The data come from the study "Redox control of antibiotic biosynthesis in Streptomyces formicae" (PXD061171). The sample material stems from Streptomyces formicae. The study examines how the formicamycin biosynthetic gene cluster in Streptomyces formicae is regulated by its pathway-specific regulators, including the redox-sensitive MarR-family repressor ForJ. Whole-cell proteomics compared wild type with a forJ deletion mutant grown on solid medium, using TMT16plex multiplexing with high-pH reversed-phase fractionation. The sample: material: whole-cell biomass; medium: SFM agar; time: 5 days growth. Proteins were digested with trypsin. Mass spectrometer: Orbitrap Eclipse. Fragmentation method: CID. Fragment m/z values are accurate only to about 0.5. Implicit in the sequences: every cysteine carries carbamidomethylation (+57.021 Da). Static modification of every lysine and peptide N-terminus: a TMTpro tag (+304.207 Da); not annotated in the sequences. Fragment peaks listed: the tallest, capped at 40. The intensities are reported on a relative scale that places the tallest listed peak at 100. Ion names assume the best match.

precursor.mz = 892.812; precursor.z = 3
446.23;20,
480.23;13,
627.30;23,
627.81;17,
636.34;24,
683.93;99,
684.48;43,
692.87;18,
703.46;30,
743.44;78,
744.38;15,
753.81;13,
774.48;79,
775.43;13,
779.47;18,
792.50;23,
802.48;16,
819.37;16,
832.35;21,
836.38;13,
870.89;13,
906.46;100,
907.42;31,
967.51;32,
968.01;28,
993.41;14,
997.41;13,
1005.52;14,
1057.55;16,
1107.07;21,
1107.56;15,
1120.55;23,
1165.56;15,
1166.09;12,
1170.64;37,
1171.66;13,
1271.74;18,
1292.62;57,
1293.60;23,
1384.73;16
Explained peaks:
* 446.23 = y4
* 743.44 = y7 +PTV
* 906.46 = y8 +Y
* 1005.52 = y9 +V
* 1120.55 = y10 +D
* 1292.62 = y12 +DG
* 753.81 = y14++ +TI
* 774.48 = b5
* 1057.55 = b7 +PW
* 1170.64 = b8 +L
* 1271.74 = b9 +T
* 636.34 = b9++
* 1384.73 = b10 +I
* 692.87 = b10++
* 836.38 = b13++ +DGD
* 967.51 = b15++ +VY
* 1165.56 = b19++
* 1107.07 = b18-H2O++
* 703.46 = b4 or y13++
* 744.38 = y7 M+1
* 775.43 = b5 M+1
* 907.42 = y8 M+1
* 1171.66 = b8 M+1
* 1293.60 = y12 M+1
First choice: VEAVAPWLTIDGDVYPTVVDGR, high, 99%
Molecular formula: C116[13C]7H191N27[15N]2O37; Calculated mass: 2675.4131 Da; Share of listed intensity explained: 65%; Precursor neutral mass: 2675.414 Da; Order not fixed by the main ion series: V1-A5, P6-W7, D11-G12, P16-V18, D20-R22